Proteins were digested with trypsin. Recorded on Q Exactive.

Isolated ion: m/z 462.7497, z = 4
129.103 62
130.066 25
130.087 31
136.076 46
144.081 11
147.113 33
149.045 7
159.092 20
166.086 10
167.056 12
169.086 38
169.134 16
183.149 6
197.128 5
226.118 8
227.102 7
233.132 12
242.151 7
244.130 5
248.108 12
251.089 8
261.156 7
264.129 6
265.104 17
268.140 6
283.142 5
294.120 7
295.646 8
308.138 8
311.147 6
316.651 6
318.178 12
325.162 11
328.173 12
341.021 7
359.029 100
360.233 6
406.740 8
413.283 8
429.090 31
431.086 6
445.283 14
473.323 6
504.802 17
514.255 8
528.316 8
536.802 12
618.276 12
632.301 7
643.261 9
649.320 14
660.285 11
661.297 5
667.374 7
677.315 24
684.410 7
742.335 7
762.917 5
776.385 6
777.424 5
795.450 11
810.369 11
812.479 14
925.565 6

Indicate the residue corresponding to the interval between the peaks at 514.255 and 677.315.
Taking the difference yields 163.060, in agreement with tyrosine (Y), residue mass 163.063.

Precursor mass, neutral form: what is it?
Taking the proton mass 1.00728 off the m/z and then multiplying by 4 gives 1846.970 Da.

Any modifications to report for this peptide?
Yes: oxidation on M7.

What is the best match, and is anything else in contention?
NGRWYVM(+15.99)IQRPLGNK
Confidence in the match: secure, 99%

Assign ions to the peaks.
{"147.11": "y1", "261.16": "y2", "318.18": "y3", "528.32": "y5", "684.41": "y6", "812.48": "y7", "406.74": "y7²⁺", "925.57": "y8", "536.80": "y9²⁺", "328.17": "b3", "514.26": "b4", "677.32": "b5", "776.39": "b6", "129.10": "y1-H2O", "130.09": "y1-NH3", "244.13": "y2-NH3", "795.45": "y7-NH3", "504.80": "y9-CH4SO²⁺", "311.15": "b3-NH3", "660.29": "b5-NH3", "649.32": "a5", "136.08": "Imm-Y", "159.09": "Imm-W"}

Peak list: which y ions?
y1, y2, y3, y5, y6, y7, y8 and y9.

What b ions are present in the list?
b3, b4, b5 and b6.